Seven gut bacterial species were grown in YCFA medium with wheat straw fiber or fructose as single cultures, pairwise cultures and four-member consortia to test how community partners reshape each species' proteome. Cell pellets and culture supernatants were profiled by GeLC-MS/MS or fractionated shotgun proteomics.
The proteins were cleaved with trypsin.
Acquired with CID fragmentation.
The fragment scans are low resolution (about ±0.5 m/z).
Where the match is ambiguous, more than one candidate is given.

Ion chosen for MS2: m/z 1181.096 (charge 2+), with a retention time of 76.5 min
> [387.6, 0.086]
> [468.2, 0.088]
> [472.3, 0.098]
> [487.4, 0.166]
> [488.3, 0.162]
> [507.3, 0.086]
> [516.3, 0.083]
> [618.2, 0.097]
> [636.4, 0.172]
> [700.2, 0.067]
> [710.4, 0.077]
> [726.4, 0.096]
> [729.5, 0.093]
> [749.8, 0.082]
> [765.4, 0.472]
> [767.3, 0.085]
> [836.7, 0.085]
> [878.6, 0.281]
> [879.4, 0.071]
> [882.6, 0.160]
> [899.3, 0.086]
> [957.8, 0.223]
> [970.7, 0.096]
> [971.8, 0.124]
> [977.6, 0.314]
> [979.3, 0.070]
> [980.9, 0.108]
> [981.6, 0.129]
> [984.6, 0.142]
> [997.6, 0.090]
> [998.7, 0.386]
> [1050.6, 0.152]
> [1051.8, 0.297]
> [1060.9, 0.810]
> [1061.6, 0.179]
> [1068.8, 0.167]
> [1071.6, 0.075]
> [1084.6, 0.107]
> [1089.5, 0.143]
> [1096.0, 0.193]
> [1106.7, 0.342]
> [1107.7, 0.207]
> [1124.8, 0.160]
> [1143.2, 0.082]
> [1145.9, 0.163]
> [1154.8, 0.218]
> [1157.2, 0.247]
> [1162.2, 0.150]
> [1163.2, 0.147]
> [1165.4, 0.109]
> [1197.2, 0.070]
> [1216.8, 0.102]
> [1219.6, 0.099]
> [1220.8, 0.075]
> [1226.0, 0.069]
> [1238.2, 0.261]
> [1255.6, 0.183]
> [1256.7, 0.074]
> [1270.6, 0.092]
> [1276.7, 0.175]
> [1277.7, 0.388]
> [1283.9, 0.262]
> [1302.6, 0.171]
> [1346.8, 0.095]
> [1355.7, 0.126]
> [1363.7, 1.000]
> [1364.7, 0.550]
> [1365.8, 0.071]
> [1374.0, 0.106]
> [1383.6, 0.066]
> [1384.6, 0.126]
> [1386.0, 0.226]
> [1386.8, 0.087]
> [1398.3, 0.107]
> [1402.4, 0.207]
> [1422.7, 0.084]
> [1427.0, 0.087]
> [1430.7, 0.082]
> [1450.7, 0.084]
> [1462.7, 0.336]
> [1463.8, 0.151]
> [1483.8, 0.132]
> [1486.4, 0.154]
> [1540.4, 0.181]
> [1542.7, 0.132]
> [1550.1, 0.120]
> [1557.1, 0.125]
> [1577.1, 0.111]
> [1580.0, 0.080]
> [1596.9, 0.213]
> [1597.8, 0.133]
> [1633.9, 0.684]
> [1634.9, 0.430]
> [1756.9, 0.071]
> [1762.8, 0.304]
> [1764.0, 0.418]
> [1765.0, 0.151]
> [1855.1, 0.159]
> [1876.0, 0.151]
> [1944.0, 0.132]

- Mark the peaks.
  1363.7 y13; 1060.9 y20(2+); 1633.9 y16; 1364.7 y13 isotope; 765.4 y7; 1634.9 y16 isotope; 998.7 b10; 1106.7 y10; 1462.7 y14; 977.6 y9; 1762.8 y17; 878.6 y8; 1596.9 b16; 1107.7 y10 isotope; 1255.6 b13; 1276.7 y12; 636.4 y6; 882.6 b9-NH3; 1124.8 y22(2+) or b12-H2O; 1855.1 b18; 1463.8 y14 isotope; 1876.0 y18; 1089.5 y10-NH3; 1597.8 b16 isotope; 1483.8 b15; 981.6 b10-NH3; 1384.6 b14; 1577.1 y15; 1219.6 y11; 970.7 a10; 468.2 b5-H2O; 507.3 y5; 899.3 b9; 1580.0 b16-NH3; 710.4 b7-H2O; 1256.7 b13 isotope; 879.4 y8 isotope

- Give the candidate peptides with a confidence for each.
  LGAPFLEGNVSGIEVIEEGSDTK 0.99

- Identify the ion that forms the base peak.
  Ion y13 is the peak at m/z 1363.7: the last 13 residues (SGIEVIEEGSDTK), charge 1+.

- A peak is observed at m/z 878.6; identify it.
  The peak at m/z 878.6 belongs to y8, i.e. the last 8 residues (IEEGSDTK), charge 1+.